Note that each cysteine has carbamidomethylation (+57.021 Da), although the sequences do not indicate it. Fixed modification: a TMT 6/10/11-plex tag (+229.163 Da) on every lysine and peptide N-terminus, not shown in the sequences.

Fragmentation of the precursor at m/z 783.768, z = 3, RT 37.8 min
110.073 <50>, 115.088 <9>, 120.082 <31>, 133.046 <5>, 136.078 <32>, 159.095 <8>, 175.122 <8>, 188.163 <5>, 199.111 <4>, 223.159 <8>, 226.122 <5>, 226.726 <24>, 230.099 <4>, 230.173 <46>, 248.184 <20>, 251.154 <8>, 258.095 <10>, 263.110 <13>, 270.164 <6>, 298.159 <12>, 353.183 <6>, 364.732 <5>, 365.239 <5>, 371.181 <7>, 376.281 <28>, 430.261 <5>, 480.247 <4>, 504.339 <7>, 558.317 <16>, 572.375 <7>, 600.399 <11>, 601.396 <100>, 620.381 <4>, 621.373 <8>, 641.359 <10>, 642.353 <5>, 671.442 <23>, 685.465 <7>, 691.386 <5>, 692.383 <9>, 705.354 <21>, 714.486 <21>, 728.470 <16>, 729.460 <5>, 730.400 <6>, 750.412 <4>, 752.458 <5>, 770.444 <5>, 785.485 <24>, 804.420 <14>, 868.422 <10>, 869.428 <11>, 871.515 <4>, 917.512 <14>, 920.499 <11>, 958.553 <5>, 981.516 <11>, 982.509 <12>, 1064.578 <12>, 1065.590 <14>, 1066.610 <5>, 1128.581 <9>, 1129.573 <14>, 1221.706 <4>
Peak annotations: H immonium (110.073); F immonium (120.082); C(cam) immonium (133.046); Y immonium (136.078); int. LH-CO (223.159); int. PQ (226.122); int. PC-CO (230.099); intact tag (230.173); int. LH (251.154); int. PC (258.095); int. PCL (371.181); y1 (376.281); b2 (430.261); y2 (504.339); b4 (558.317); y3 (601.396); b5-CH4SO (641.359); b5-CH4SO 13C (642.353); b5 (705.354); y4 (714.486); b6-CH4SO (804.420); b6 (868.422); b6 13C (869.428); b7-CH4SO (917.512); b7 (981.516); b7 13C (982.509); b8-CH4SO (1064.578); b8-CH4SO 13C (1065.590); b8-CH4SO 13C2 (1066.610); b8 (1128.581); y8 (1221.706)
Top candidate: AEGAM[Oxidation]YLFPCLHLPQK, probability 0.99
Mods: oxidation on M5; Formula: C102[13C]8H171N23[15N]2O27S2; Matched intensity: 64%; Bond coverage: 10 of 15; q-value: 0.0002; Neutral mass: 2348.282 Da

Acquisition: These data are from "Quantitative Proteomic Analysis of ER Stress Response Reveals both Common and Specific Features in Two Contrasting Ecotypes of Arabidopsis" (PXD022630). The sample derives from Arabidopsis thaliana. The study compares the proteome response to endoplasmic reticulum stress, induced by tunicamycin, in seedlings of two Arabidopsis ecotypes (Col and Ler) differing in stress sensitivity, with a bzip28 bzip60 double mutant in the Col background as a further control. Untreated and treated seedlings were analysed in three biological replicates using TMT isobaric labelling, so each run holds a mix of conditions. Sample details: material: whole seedlings. The digestion used trypsin. Fragmentation by HCD; spectra measured on Q Exactive.